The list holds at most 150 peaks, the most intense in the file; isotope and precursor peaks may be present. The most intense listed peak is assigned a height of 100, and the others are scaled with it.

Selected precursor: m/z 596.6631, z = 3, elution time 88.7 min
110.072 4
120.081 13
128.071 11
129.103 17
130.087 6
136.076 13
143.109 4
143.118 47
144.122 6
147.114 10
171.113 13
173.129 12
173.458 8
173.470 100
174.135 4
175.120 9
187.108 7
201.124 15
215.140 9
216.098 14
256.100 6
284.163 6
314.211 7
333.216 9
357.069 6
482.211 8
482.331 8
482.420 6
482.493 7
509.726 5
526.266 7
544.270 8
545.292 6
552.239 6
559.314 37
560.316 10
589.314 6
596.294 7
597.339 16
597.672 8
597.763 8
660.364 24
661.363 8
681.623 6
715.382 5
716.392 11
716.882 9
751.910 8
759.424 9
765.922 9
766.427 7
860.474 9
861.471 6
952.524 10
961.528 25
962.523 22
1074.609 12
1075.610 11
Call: GISQTNLITTVTPEK[Carboxymethyl]K, 75% or other, 25%
Precursor neutral mass: 1786.967 Da
Peak assignments: {"129.10": "y1-H2O", "130.09": "y1-NH3", "143.12": "a2", "144.12": "a2 13C", "147.11": "y1", "171.11": "b2", "333.22": "y2", "559.31": "y4", "560.32": "y4 13C", "660.36": "y5", "661.36": "y5 13C", "759.42": "y6", "765.92": "y13 2+", "766.43": "y13 2+ 13C", "860.47": "y7", "861.47": "y7 13C", "961.53": "y8", "962.52": "y8 13C", "1074.61": "y9", "1075.61": "y9 13C"}

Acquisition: The sample derives from Homo sapiens. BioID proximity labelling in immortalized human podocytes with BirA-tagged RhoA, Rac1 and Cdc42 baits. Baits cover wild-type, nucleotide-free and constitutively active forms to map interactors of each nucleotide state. The sample: material: immortalized podocytes, streptavidin pulldown; treatment: BioID bait Rac1; genotype: wild type. The sample was digested using trypsin. Instrument = Orbitrap Fusion.